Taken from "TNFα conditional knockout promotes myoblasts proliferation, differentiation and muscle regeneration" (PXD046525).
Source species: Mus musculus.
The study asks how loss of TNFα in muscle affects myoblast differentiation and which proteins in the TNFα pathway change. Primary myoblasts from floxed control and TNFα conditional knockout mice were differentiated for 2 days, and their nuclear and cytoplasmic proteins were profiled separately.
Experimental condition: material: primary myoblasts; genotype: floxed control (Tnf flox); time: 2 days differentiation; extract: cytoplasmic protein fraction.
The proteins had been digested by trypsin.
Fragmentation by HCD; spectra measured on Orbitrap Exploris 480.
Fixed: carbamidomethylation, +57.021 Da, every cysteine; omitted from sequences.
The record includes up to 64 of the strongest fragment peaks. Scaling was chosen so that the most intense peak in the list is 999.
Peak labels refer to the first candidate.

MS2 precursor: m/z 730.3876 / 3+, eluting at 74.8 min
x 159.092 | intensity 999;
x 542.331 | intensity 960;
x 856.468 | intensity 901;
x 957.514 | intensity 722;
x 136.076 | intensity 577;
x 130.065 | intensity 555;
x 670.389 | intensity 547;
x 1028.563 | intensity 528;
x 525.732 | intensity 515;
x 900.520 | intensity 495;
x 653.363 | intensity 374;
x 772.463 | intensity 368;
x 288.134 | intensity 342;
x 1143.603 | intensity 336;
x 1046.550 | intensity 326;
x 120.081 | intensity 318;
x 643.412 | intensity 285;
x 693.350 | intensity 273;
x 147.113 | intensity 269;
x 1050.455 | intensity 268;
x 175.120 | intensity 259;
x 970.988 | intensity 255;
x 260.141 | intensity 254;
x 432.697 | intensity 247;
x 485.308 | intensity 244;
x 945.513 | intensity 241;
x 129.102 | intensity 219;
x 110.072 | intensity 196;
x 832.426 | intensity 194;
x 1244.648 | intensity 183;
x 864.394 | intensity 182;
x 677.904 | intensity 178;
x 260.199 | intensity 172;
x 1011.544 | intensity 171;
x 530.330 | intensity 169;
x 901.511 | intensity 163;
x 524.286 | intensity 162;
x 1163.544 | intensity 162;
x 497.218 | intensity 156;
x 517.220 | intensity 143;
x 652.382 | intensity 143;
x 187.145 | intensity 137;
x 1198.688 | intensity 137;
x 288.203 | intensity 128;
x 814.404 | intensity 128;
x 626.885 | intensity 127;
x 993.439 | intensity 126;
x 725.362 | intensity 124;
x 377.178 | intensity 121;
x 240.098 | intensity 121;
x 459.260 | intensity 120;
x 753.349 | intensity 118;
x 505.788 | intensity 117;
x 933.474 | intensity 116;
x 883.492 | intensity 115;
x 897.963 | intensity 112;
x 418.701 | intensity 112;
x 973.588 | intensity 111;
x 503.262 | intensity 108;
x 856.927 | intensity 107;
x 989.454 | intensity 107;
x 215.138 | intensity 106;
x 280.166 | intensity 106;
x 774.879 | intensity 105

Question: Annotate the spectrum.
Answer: 147.11 -> y1+ +K, 260.20 -> y2+ +L, 485.31 -> y5+ +PGA, 542.33 -> y6+ +G, 670.39 -> y7+ +Q, 856.47 -> y8+ +W, 957.51 -> y9+ +T, 1143.60 -> y10+ +W, 1244.65 -> y11+ +T, 503.26 -> b4+, 832.43 -> b7+ +LDT, 945.51 -> b8+ +I, 1046.55 -> b9+ +T, 129.10 -> y1-H2O+, 653.36 -> y7-NH3+, 814.40 -> b7-H2O+, 187.15 -> TI-CO internal, 215.14 -> TI internal, 260.14 -> TW-CO internal, 288.13 -> TW internal, 136.08 -> immonium Y, 159.09 -> immonium W

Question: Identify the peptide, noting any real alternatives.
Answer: YPNKLDTITWTWQGPGALK
P(correct): 0.99
Not ruled out: none

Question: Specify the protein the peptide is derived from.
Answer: Lysophosphatidylcholine acyltransferase 1 (Lpcat1, Q3TFD2), residues 238 to 256.

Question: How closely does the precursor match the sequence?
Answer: Calculated m/z 730.3845 implies an error of +4.2 ppm.

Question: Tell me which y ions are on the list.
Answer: y1, y2, y5, y6, y7, y8, y9, y10 and y11.

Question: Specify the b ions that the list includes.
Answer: b4, b7, b8 and b9.